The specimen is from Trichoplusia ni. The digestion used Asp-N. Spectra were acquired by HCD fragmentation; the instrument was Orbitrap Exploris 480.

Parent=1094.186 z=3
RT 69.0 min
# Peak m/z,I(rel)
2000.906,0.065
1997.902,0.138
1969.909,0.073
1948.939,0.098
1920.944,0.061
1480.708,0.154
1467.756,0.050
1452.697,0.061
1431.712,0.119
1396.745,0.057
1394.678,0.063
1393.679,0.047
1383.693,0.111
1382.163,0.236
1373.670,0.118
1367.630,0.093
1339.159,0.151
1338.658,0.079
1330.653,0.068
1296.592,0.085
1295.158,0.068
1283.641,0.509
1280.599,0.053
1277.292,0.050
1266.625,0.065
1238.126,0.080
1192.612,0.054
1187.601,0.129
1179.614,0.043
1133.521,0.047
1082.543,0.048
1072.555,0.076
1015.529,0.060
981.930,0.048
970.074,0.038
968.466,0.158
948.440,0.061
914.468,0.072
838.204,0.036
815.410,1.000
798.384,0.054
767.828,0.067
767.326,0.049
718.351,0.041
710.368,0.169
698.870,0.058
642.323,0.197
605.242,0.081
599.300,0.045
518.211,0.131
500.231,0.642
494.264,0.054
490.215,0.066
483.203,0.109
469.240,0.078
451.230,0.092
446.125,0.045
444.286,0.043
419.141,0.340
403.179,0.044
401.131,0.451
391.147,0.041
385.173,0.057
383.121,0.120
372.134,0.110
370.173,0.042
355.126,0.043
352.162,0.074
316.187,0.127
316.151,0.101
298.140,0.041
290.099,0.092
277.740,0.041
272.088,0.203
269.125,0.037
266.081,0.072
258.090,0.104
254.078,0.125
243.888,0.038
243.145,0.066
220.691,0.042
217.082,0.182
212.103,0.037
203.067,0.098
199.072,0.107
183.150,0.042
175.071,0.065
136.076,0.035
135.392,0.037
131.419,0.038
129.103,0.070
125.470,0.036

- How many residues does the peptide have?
  It has 31 residues.

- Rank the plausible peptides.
  1. DSSEVSSNTTNEGSRVYALPNGTVPC(+57.02)NKPLS, probability 99%

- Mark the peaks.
  136.076: Imm-Y; 175.071: a2; 199.072: int SE-H2O; 203.067: b2; 212.103: int PN; 217.082: int SE; 243.145: int NK; 258.090: int PC(+57.02); 269.125: int PNG; 272.088: b3-H2O; 290.099: b3; 298.140: int SEV-H2O; 316.151: int SEV; 316.187: y3; 370.173: int PNGT; 372.134: int PC(+57.02)N; 391.147: a4; 401.131: b4-H2O; 403.179: int C(+57.02)NK; 419.141: b4; 444.286: y4; 469.240: int PNGTV; 490.215: a5; 500.231: int PC(+57.02)NK; 518.211: b5; 605.242: b6; 642.323: y12++; 698.870: y13++; 710.368: int PC(+57.02)NKPL; 718.351: y6; 767.326: b15-H2O++; 767.828: b15-NH3++; 798.384: y7-NH3; 815.410: y7; 914.468: y8; 1015.529: y9; 1072.555: y10; 1133.521: b22++; 1187.601: y22++; 1238.126: y23++; 1266.625: y12-NH3; 1283.641: y12; 1295.158: y24++; 1338.658: y25++; 1339.159: y25++ M+1; 1373.670: y26-NH3++; 1382.163: y26++; 1396.745: y13; 1431.712: y27++; 1467.756: y14; 1969.909: a19; 1997.902: b19

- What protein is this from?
  Proteasome activator complex subunit 3 isoform X1 (LOC113498463, A0A7E5W0X8), residues 83 to 113.

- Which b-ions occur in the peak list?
  b2, b3, b4, b5, b6, b19 and b22.

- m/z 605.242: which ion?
  The peak at m/z 605.242 belongs to b6, i.e. the first 6 residues (DSSEVS), charge 1+.